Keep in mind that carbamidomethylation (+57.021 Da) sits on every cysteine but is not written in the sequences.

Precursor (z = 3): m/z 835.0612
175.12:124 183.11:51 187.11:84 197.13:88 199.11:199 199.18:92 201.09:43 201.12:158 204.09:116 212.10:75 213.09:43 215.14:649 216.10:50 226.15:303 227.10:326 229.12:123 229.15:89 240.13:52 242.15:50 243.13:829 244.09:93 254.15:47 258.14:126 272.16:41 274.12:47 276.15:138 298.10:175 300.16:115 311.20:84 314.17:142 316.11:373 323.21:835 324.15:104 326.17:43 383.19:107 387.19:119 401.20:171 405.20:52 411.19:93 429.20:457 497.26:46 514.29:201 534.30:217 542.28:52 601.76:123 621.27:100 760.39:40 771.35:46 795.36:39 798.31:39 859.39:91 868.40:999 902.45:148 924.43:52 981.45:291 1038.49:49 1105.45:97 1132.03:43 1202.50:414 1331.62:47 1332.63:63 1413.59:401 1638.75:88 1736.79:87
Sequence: IEADLPEPPKPNPPEEETDEEK, very high
Modifications: none
Theoretical neutral mass: 2502.1650 Da
Error: -1.3 ppm
Matched intensity: 82%
Backbone bonds with an ion: 13 of 21
From protein: Calpain-9 (capn9, Q6DG44)
Position in protein: 498-519
Taxon: Danio rerio
Neutral mass: 2502.162 Da
Annotated peaks: 868.40 y15^2 | 323.21 int. PPK | 243.13 b2 | 215.14 a2 | 429.20 b4 | 1202.50 y10 | 1413.59 y12 | 316.11 int. EAD | 227.10 int. PE | 226.15 int. PK | 981.45 y17^2 | 534.30 int. PPKPN | 514.29 a5 | 199.11 int. PE-CO | 298.10 int. EAD-H2O | 401.20 a4 | 201.12 int. DL-CO | 314.17 b3 | 276.15 y2 | 258.14 y2-H2O | 229.12 int. DL | 601.76 y10^2 | 387.19 y3-H2O | 300.16 int. ADL | 324.15 int. PEP | 621.27 y5 | 1105.45 y9 | 411.19 b4-H2O | 859.39 y15-H2O^2 | 1638.75 y14 | 212.10 int. PN | 542.28 b5 | 405.20 y3 | 771.35 y13^2 | 201.09 int. EA | 326.17 int. DLP

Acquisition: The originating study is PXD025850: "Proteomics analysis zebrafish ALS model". Sample origin: Danio rerio. The sample: material: whole larvae; time: 6 days post fertilization. Enzymatic digestion was performed using trypsin. Note that the instrument was Q Exactive.